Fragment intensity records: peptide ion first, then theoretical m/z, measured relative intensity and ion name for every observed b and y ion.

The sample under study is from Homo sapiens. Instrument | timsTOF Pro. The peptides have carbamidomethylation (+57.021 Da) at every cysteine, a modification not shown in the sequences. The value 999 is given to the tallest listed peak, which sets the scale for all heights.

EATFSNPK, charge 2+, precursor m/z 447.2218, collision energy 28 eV
* 244.166	673 "y2"
* 358.208	478 "y3"
* 445.241	825 "y4"
* 592.309	662 "y5"
* 693.357	999 "y6"
* 764.394	440 "y7"

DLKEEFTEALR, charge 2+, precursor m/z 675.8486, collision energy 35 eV
* 288.203	476 "y2"
* 357.213	350 "b3"
* 359.240	549 "y3"
* 486.256	340 "b4"
* 488.283	298 "y4"
* 589.330	471 "y5"
* 615.298	277 "b5"
* 736.399	502 "y6"
* 762.367	748 "b6"
* 865.441	591 "y7"
* 992.457	439 "b8"
* 994.484	999 "y8"
* 1122.579	455 "y9"

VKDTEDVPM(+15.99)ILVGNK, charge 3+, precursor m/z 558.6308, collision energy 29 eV
* 318.177	832 "y3"
* 417.246	744 "y4"
* 442.722	453 "b8++"
* 444.245	726 "b4"
* 444.255	633 "y8++"
* 530.330	682 "y5"
* 573.288	161 "b5"
* 629.323	670 "b11++"
* 643.414	341 "y6"
* 688.315	999 "b6"
* 787.383	695 "b7"
* 790.449	515 "y7"
* 887.502	484 "y8"
* 1031.471	341 "b9"

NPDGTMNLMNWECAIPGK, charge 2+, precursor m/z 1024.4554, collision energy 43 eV
* 301.187	989 "y3"
* 414.271	703 "y4"
* 485.199	999 "b5"
* 616.240	785 "b6"
* 730.282	693 "b7"
* 774.381	591 "y7"
* 843.367	714 "b8"
* 974.407	662 "b9"
* 1074.504	968 "y9"
* 1088.450	520 "b10"
* 1205.544	194 "y10"
* 1318.628	306 "y11"
* 1403.572	622 "b12"
* 1563.603	601 "b13"

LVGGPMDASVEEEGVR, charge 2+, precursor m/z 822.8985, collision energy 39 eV
* 213.160	169 "b2"
* 270.181	94 "b3"
* 274.187	101 "y2"
* 327.203	241 "b4"
* 331.209	128 "y3"
* 424.255	282 "b5"
* 460.251	190 "y4"
* 555.296	178 "b6"
* 589.294	401 "y5"
* 670.323	88 "b7"
* 718.337	410 "y6"
* 741.360	145 "b8"
* 817.405	466 "y7"
* 828.392	104 "b9"
* 904.437	999 "y8"
* 927.460	166 "b10"
* 975.474	409 "y9"
* 1090.501	702 "y10"
* 1185.546	103 "b12"
* 1221.542	94 "y11"
* 1318.594	176 "y12"
* 1375.616	93 "y13"
* 1432.637	264 "y14"